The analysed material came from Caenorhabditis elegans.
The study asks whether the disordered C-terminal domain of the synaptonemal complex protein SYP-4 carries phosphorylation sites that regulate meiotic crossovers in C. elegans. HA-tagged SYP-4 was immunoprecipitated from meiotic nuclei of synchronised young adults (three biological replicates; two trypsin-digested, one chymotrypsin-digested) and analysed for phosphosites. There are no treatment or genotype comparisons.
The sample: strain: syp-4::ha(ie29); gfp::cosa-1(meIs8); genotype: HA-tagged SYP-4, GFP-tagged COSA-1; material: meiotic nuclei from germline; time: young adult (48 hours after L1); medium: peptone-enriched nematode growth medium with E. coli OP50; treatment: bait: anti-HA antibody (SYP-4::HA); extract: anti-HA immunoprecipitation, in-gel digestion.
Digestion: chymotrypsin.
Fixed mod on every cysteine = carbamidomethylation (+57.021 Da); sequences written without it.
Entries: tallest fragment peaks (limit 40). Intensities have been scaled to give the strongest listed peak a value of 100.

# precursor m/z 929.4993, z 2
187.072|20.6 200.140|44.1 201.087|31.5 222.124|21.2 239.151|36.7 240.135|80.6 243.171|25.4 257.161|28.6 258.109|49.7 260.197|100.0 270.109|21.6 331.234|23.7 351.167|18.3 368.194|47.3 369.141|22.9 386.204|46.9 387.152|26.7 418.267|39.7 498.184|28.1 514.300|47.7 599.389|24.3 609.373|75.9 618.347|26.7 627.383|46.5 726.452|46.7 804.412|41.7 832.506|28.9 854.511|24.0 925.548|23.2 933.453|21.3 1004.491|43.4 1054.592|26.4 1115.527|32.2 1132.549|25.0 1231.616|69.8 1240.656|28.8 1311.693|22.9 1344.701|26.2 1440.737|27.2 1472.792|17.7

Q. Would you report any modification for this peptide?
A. No, there is none to report.

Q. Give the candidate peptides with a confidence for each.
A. KQEKIVQAEGEAESAKL
Estimated confidence: almost certain, 99%

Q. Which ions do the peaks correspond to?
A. y(2) (260.197); y(3) (331.234); y(4) (418.267); y(6) (618.347); y(8) (804.412); y(9) (933.453); y(10) (1004.491); y(11) (1132.549); y(12) (1231.616); y(13) (1344.701); y(14) (1472.792); b(2) (257.161); b(3) (386.204); b(4) (514.300); b(5) (627.383); b(6) (726.452); b(7) (854.511); b(8) (925.548); b(9) (1054.592); b(11) (1240.656); b(12) (1311.693); b(13) (1440.737); y(2)-NH3 (243.171); y(11)-NH3 (1115.527); b(2)-H2O (239.151); b(2)-NH3 (240.135); b(3)-H2O (368.194); b(5)-H2O (609.373); a(5) (599.389); EG internal (187.072); AK internal (200.140); AE internal (201.087); QE internal (258.109); AEGE internal (387.152)

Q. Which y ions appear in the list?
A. y2, y3, y4, y6, y8, y9, y10, y11, y12, y13 and y14.

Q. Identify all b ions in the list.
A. b2, b3, b4, b5, b6, b7, b8, b9, b11, b12 and b13.

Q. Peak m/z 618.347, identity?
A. Peak m/z 618.347 -> y(6): the last 6 residues (AESAKL), charge 1+.

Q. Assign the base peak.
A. The peak at m/z 260.197 is the ion y(2), which here means the last 2 residues (KL), charge 1+.